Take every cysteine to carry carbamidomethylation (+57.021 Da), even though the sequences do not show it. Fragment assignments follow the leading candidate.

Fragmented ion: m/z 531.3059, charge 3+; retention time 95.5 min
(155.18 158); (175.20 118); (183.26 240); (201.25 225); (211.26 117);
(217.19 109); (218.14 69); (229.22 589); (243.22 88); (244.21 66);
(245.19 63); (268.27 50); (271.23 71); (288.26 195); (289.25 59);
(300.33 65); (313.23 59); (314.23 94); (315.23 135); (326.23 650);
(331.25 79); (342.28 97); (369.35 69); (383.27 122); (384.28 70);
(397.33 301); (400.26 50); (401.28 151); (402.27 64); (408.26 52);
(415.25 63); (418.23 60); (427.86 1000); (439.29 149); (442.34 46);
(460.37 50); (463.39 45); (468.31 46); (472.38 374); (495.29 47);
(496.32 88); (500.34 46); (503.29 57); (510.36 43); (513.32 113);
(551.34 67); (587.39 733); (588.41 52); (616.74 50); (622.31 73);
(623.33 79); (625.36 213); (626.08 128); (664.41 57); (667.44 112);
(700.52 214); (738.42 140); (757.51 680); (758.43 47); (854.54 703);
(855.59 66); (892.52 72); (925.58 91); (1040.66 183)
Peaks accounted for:
y1 +R: 175.20
y2 +L: 288.26
y3 +L: 401.28
y4 +A: 472.38
y5 +D: 587.39
y6 +I: 700.52
y7 +G: 757.51
y8 +P: 854.54
y8^2: 427.86
y9 +A: 925.58
y9^2: 463.39
y10 +D: 1040.66
y12^2 +PI: 626.08
b2 +VE: 229.22
b3 +I: 342.28
b4 +P: 439.29
b6 +ID: 667.44
b7 +A: 738.42
b9 +PG: 892.52
b10^2 +I: 503.29
y2-17: 271.23
y3-18: 383.27
a3: 314.23
y3^2 or a2: 201.25
y5+i: 588.41
y7+i: 758.43
y8+i: 855.59
Peptide candidates:
* VEIPIDAPGIDALLR [99%]
Mods: none
Matched intensity: 63%
Measured neutral mass: 1590.896 Da

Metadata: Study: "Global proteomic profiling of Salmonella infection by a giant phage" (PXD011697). Conditions of this sample: organism: Salmonella enterica serovar Typhimurium; material: cells; medium: M9CA medium with glucose. Digestion enzyme: trypsin. Run on Orbitrap Fusion Lumos. Fragment m/z values are accurate only to about 0.5.